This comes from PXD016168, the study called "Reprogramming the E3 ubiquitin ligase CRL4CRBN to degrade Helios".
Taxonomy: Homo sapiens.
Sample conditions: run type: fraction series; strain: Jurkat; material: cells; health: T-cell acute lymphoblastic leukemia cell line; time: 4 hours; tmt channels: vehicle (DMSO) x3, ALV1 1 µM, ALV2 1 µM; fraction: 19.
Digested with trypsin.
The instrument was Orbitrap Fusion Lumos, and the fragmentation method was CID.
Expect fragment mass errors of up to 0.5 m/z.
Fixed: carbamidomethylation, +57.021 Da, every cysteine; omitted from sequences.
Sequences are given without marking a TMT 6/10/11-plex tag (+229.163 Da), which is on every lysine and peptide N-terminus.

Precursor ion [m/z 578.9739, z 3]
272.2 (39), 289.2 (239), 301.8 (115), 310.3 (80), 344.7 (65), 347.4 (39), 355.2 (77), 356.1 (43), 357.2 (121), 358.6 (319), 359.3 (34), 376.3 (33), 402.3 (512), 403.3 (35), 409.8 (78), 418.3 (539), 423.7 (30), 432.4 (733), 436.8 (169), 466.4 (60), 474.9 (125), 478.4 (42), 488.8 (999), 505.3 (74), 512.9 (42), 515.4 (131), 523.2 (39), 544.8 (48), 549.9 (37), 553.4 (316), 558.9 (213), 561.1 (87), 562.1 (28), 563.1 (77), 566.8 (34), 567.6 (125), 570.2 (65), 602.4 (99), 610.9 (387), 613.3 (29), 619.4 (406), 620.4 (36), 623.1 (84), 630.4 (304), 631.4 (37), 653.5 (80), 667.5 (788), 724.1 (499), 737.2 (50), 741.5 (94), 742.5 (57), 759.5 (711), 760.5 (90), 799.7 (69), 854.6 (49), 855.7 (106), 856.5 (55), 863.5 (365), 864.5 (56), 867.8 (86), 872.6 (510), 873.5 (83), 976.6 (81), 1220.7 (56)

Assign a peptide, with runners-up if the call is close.
QM(ox)NPFIEDILNR - almost certain, 99%

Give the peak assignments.
289.2 y2+ +NR | 402.3 y3+ +L | 515.4 y4+ +I | 630.4 y5+ +D | 759.5 y6+ +E | 872.6 y7+ +I | 436.8 y7++ | 558.9 y9++ +PF | 505.3 b2+ +QM(ox) | 619.4 b3+ +N | 310.3 b3++ | 863.5 b5+ +PF | 432.4 b5++ | 976.6 b6+ +I | 488.8 b6++ | 553.4 b7++ +E | 1220.7 b8+ +D | 610.9 b8++ | 667.5 b9++ +I | 724.1 b10++ +L | 272.2 y2-NH3+ | 741.5 y6-H2O+ | 854.6 y7-H2O+ | 549.9 y9-H2O++ | 403.3 y3+ 13C | 620.4 b3+ 13C | 631.4 y5+ 13C | 760.5 y6+ 13C | 864.5 b5+ 13C | 873.5 y7+ 13C

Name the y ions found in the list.
y2, y3, y4, y5, y6, y7 and y9.

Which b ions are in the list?
b2, b3, b5, b6, b7, b8, b9 and b10.